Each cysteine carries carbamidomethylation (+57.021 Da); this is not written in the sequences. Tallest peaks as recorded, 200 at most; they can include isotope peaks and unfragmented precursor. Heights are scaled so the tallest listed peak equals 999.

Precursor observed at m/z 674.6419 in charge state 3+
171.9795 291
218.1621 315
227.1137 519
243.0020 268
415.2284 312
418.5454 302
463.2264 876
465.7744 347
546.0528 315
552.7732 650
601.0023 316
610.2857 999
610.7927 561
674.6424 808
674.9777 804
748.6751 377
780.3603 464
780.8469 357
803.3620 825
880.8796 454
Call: SRVSEEDDRGELADSNSR, tentative, 60% or none of these, tentative, 40%
Identified fragments: y4 (463.2264); y10++ (552.7732); y11++ +D (610.2857); b7 (803.3620); b14++ (780.3603); b16++ +SN (880.8796); b2-NH3 (227.1137); precursor+++ (674.6424); y11++ isotope (610.7927); precursor+++ isotope (674.9777)

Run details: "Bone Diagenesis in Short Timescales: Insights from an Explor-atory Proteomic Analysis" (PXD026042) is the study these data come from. The sample derives from Rattus rattus. The sample: material: limb bone; extract: acid-insoluble guanidine hydrochloride extract. Proteins were cut into peptides with trypsin. Spectra were acquired on Q Exactive HF.